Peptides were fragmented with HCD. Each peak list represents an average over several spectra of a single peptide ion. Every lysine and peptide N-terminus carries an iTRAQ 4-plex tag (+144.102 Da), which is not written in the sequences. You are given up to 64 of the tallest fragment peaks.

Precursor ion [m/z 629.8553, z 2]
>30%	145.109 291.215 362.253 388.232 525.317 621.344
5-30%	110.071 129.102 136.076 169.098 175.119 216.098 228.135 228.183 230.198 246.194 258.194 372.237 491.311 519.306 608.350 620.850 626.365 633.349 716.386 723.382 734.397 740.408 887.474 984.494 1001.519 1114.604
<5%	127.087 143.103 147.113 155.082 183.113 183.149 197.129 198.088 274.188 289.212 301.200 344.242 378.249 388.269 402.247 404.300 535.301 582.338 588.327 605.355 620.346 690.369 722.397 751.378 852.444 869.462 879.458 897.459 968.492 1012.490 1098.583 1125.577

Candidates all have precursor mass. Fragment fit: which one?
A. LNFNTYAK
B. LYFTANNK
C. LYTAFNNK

LNFNTYAK, listed as A.

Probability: 99%
Peak annotations: y1 (291.215); y2 (362.253); y3 (525.317); y4 (626.365); y5 (740.408); y6 (887.474); y7 (1001.519); b1 (258.194); b2 (372.237); b3 (519.306); b4 (633.349); b5 (734.397); b6 (897.459); b7 (968.492); y1-NH3 (274.188); y4-H2O (608.350); y5-H2O (722.397); y5-NH3 (723.382); y6-H2O (869.462); y7-NH3 (984.494); b5-H2O (716.386); b6-H2O (879.458); a1 (230.198); a2 (344.242); a3 (491.311); a4 (605.355); parent-H2O^2 (620.850); parent-NH3^2 (621.344); int(NT-H2O) (198.088); int(NT) (216.098); imm Y (136.076); tag ion (145.109)